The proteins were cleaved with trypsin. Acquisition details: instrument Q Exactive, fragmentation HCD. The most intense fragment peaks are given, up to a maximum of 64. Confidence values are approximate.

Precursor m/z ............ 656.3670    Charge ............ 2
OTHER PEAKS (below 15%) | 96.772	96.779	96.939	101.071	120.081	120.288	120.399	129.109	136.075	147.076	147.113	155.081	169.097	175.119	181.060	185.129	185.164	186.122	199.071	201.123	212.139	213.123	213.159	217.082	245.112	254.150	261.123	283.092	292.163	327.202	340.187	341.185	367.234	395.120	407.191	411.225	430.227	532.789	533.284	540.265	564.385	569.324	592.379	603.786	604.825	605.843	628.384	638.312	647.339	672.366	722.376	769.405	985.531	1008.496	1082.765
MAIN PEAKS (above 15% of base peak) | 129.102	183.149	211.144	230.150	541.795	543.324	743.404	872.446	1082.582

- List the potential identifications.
  TKPLEAEPGTIR
How sure: confident, 99%

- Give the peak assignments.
  155.08  PG internal
175.12  y1
183.15  PL-CO internal
211.14  PL internal
212.14  b2-H2O
213.12  b2-NH3
230.15  b2
327.20  b3
340.19  PLE internal
411.23  PLEA internal
532.79  y10-H2O(2+)
533.28  y10-NH3(2+)
540.27  PLEAE internal
541.80  y10(2+)
543.32  y5
569.32  b5
605.84  y11(2+)
672.37  y6
743.40  y7
769.41  b7
872.45  y8
985.53  y9
1082.58  y10

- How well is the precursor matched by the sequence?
  The mass error is 0.0 ppm, as the calculated m/z is 656.3670.

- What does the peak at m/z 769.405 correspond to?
  The ion b7 gives the peak at m/z 769.405; it corresponds to the first 7 residues (TKPLEAE), charge 1+.

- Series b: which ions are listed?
  b2, b3, b5 and b7.

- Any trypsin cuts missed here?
  The peptide contains none.